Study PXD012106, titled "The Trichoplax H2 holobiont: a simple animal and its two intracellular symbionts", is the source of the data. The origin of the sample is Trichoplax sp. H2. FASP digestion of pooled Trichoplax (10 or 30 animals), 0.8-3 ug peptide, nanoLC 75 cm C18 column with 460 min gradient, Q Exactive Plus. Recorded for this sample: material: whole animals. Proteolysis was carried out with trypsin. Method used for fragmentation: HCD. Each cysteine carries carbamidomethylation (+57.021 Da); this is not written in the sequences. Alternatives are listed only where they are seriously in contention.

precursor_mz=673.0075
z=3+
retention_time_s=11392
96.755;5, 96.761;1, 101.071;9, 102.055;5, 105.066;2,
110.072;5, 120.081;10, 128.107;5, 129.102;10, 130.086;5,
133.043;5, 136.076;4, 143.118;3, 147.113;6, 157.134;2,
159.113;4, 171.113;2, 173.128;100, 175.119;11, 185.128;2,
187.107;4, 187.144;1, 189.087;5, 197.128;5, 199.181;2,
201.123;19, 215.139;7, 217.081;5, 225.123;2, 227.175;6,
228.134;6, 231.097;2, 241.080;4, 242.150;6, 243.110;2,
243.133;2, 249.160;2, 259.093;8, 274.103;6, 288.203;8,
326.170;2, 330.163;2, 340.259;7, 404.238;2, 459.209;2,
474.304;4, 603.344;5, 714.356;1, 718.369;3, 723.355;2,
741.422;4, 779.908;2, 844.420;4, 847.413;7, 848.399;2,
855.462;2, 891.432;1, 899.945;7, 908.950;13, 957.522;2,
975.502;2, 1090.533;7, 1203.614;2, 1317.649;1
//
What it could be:
* SIEEIQNLDKEDESLVR (confidence 0.99)
Modifications: none
Chemical formula: C84H141N23O34
Error: -0.2 ppm
Cleavages seen: 13 of 16
Interpreted peaks:
| m/z | ion |
|---|---|
| 173.13 | a2 |
| 201.12 | b2 |
| 908.95 | y15^2 |
| 175.12 | y1 |
| 101.07 | Imm-Q |
| 259.09 | EE internal |
| 899.95 | y15-H2O^2 |
| 1090.53 | y9 |
| 215.14 | IE-CO internal |
| 847.41 | y7 |
| 242.15 | IQ internal |
| 228.13 | NL internal |
| 217.08 | ES internal |
| 189.09 | ES-CO internal |
| 102.06 | Imm-E |
| 603.34 | y5 |
| 241.08 | EE-H2O internal |
| 474.30 | y4 |
| 844.42 | y14^2 |
| 718.37 | y6 |
| 779.91 | y13^2 |
| 243.13 | IE internal |
| 459.21 | b4 |
| 975.50 | y8 |
| 225.12 | IE-H2O internal |
| 231.10 | EE-CO internal |
| 723.36 | y12^2 |
| 330.16 | b3 |
| 1203.61 | y10 |
| 243.11 | QN internal |
| 1317.65 | y11 |
| 714.36 | y12-H2O^2 |